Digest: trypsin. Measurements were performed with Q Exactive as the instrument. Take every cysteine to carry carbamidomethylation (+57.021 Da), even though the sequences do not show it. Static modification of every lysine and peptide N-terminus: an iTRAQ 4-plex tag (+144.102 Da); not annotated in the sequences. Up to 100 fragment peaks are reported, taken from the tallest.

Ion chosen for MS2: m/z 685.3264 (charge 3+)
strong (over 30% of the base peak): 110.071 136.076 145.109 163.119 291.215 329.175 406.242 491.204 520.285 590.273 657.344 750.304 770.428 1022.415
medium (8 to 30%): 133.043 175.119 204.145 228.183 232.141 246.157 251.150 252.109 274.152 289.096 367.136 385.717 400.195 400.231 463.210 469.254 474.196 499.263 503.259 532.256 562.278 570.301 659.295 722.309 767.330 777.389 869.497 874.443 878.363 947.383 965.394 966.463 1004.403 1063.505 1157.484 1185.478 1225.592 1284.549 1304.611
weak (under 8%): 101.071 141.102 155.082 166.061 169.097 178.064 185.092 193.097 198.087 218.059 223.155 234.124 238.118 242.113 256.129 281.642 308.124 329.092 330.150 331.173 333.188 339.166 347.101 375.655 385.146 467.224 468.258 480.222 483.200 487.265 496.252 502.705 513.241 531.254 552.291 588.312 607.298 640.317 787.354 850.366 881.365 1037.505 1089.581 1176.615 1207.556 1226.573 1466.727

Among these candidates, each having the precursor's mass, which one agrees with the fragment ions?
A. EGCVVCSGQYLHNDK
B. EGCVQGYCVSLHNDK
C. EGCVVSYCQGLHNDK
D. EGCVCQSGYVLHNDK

Answer: D
Matched b and y ions per candidate: 12 for A, 13 for B, 12 for C and 20 for D.

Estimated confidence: secure, 99%
Fragment ions: [(291.215, "y1"), (406.242, "y2"), (520.285, "y3"), (657.344, "y4"), (329.175, "y4++"), (770.428, "y5"), (385.717, "y5++"), (869.497, "y6"), (1089.581, "y8"), (1176.615, "y9"), (274.152, "b1"), (331.173, "b2"), (491.204, "b3"), (590.273, "b4"), (750.304, "b5"), (878.363, "b6"), (965.394, "b7"), (1022.415, "b8"), (1185.478, "b9"), (1284.549, "b10"), (503.259, "y3-NH3"), (640.317, "y4-NH3"), (947.383, "b7-H2O"), (1004.403, "b8-H2O"), (246.157, "a1"), (463.210, "a3"), (562.278, "a4"), (722.309, "a5"), (850.366, "a6"), (1157.484, "a9"), (218.059, "internal-GC"), (223.155, "internal-LH-CO"), (251.150, "internal-LH"), (252.109, "internal-HN"), (289.096, "internal-CQ"), (308.124, "internal-SGY"), (367.136, "internal-HND"), (480.222, "internal-LHND"), (101.071, "Q immonium"), (110.071, "H immonium"), (133.043, "C(cam) immonium"), (136.076, "Y immonium"), (145.109, "whole tag")]